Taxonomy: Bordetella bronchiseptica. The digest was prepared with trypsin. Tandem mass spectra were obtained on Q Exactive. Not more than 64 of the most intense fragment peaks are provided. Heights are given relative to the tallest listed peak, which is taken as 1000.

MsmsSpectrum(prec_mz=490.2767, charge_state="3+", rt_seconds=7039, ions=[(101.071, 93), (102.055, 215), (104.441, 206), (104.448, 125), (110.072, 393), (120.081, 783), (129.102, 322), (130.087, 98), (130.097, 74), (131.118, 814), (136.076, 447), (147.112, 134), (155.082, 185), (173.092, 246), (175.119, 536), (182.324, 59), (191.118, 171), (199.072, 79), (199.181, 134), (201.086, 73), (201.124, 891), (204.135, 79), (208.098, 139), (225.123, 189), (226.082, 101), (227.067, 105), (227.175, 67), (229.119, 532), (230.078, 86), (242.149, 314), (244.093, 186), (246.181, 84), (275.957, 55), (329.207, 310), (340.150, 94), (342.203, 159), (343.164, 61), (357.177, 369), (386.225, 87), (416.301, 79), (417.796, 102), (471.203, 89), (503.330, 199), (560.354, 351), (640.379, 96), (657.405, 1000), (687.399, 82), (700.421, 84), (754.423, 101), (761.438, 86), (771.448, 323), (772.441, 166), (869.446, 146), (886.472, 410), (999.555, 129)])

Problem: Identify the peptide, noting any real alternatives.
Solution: LQDLLDNPGSLKR
How sure: 99%

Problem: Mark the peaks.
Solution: 101.071 -> imm(Q), 175.119 -> y1, 225.123 -> b2-NH3, 242.149 -> b2, 329.207 -> y6(2+), 340.150 -> b3-NH3, 342.203 -> internal DLL, 343.164 -> internal LDN, 357.177 -> b3, 386.225 -> y7(2+), 416.301 -> y3, 503.330 -> y4, 560.354 -> y5, 640.379 -> y6-NH3, 657.405 -> y6, 754.423 -> y7-NH3, 771.448 -> y7, 869.446 -> y8-NH3, 886.472 -> y8, 999.555 -> y9

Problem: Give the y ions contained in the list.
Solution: y1, y3, y4, y5, y6, y7, y8 and y9.

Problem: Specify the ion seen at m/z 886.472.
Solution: The annotation at m/z 886.472 is y8, which stands for the last 8 residues (DNPGSLKR), charge 1+.

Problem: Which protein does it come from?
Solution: DNA topoisomerase 4 subunit A (parC, A0A0H3LUX0), residues 482 to 494.